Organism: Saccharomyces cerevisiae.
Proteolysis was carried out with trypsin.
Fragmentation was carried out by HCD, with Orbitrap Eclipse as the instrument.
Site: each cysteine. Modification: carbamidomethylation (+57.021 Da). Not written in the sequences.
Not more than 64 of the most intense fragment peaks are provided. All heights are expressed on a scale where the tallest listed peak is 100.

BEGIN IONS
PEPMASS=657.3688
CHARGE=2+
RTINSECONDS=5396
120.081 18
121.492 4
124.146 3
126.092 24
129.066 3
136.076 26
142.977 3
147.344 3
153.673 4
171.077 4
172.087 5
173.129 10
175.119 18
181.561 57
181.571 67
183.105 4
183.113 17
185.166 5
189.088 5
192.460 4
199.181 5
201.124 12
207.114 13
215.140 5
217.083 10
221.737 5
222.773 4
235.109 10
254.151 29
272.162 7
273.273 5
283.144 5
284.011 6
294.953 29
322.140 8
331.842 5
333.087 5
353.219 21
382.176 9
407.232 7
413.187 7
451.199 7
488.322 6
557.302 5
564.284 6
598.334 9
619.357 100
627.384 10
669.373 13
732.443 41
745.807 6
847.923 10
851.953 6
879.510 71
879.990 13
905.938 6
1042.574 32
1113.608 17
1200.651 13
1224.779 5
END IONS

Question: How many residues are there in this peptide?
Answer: 11 amino acid residues.

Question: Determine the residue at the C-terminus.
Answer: Arginine, symbol R.

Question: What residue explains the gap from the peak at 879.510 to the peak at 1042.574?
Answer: Spacing 163.064 -> tyrosine (Y), residue mass 163.063.

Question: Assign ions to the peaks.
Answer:
120.081	immonium F
136.076	immonium Y
173.129	a2
175.119	y1
183.113	b2-H2O
201.124	b2
207.114	int AY-CO
235.109	int AY
254.151	b3-H2O
272.162	b3
322.140	int SAY
382.176	int AYF
564.284	b5-H2O
619.357	y5
732.443	y6
879.510	y7
1042.574	y8
1113.608	y9
1200.651	y10

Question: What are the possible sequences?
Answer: LSAYFLPFLSR
Certainty: 0.99
Not ruled out: nothing close

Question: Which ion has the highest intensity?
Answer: The peak at m/z 619.357 belongs to y5, i.e. the last 5 residues (PFLSR), charge 1+.